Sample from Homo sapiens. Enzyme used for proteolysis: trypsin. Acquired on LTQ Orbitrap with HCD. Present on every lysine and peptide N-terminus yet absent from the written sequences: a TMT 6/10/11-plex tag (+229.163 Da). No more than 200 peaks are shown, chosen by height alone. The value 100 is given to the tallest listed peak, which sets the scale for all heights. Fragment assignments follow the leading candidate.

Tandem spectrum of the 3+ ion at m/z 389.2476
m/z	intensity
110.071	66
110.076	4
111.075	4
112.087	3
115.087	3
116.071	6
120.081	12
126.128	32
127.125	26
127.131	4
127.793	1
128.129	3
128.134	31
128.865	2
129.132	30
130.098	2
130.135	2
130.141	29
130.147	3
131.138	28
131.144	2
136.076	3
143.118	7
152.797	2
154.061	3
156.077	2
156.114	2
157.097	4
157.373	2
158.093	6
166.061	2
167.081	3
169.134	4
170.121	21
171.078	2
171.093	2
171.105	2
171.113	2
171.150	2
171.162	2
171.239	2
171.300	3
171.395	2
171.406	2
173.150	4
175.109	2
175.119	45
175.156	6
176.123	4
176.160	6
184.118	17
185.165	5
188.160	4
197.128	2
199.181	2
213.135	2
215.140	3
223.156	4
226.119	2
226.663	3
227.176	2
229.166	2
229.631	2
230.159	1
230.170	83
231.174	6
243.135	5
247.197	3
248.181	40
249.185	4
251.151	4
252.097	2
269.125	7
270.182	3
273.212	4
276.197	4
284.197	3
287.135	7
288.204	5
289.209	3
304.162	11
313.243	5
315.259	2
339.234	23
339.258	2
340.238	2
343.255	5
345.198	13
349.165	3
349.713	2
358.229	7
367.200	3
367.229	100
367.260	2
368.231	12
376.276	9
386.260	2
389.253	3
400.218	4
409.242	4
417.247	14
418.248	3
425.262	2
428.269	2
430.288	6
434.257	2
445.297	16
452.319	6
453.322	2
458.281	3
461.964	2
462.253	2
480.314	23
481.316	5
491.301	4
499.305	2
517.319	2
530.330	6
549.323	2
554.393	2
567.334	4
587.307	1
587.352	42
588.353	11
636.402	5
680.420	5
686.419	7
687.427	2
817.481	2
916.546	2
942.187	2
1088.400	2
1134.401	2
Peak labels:
175.119 y1
304.162 y2
417.247 y3
530.330 y4
587.352 y5
686.419 y6
367.229 b1
184.118 b1^2
480.314 b2
636.402 b4
158.093 y1-17
287.135 y2-17
400.218 y3-17
339.234 a1
452.319 a2
143.118 GL-28 internal
157.097 VG internal
171.113 GL internal
199.181 LI-28 internal
215.140 IE-28 internal
227.176 LI internal
243.135 IE internal
270.182 LVG internal
284.197 GLI internal
110.071 imm. H
112.087 imm. R-17
230.170 cleaved tag
126.128 reporter
127.125 reporter
127.131 reporter
128.129 reporter
128.134 reporter
129.132 reporter
130.135 reporter
130.141 reporter
130.147 reporter
131.138 reporter
131.144 reporter
111.075 imm. H 13C
176.123 y1 13C
231.174 cleaved tag 13C
340.238 a1 13C
368.231 b1 13C
418.248 y3 13C
453.322 a2 13C
481.316 b2 13C
588.353 y5 13C
687.427 y6 13C
Candidate peptides: {"HLVGLIER": 0.99}
PTMs: only the fixed ones
Precursor mass error: +2.4 ppm
Bond coverage: 7 of 7
Protein match: Thioredoxin reductase 3 (TXNRD3, Q86VQ6)
Species: Homo sapiens
Order not shown by the fragments: none